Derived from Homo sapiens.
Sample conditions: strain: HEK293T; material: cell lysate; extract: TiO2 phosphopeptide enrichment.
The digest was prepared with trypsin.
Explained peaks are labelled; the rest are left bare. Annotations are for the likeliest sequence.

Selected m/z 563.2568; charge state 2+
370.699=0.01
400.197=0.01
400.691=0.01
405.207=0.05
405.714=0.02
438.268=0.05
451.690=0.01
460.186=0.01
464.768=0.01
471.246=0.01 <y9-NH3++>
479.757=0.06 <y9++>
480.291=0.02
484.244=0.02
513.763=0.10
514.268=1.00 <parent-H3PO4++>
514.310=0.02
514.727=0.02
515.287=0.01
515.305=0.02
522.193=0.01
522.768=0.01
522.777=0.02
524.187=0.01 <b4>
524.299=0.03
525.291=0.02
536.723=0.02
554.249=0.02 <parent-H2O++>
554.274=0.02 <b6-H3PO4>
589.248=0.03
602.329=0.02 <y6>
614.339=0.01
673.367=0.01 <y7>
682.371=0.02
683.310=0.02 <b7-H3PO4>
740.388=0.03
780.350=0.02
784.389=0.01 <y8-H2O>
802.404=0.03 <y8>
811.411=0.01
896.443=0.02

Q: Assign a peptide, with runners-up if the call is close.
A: S[Phospho]REAAGELGR
Reliability: confident
Alternatives: n/a